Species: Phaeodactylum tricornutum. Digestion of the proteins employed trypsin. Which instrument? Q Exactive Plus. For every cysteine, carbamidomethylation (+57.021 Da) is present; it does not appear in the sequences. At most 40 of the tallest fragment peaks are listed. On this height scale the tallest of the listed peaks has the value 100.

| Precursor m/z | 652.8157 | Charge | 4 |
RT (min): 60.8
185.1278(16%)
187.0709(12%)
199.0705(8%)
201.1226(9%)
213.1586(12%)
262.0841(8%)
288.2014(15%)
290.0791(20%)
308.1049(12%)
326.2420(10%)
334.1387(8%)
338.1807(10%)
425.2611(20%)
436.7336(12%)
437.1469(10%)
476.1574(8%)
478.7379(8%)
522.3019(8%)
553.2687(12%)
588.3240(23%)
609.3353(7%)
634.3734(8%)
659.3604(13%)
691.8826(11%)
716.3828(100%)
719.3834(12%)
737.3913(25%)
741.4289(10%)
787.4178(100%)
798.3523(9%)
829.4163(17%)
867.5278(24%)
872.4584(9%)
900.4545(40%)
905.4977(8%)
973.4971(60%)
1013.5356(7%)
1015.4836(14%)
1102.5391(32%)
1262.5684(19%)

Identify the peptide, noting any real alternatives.
AISLHSQYIGEFCEWAGAYHLR [99%]

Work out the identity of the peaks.
y2 +LR at 288.2014, y3 +H at 425.2611, y4 +Y at 588.3240, y5 +A at 659.3604, y6 +G at 716.3828, y7 +A at 787.4178, y8 +W at 973.4971, y9 +E at 1102.5391, y10 +C at 1262.5684, y13++ +GEF at 798.3523, b2 +AI at 185.1278, b5 +SLH at 522.3019, b6 +S at 609.3353, b7 +Q at 737.3913, b8 +Y at 900.4545, b9 +I at 1013.5356, y8-NH3++ at 478.7379, b7-H2O at 719.3834, a8 at 872.4584, int. GE at 187.0709, int. IS at 201.1226, int. CE-CO at 262.0841, int. CE at 290.0791, int. FC at 308.1049, int. GEF at 334.1387, int. SLH at 338.1807, int. EFC at 437.1469, int. CEW at 476.1574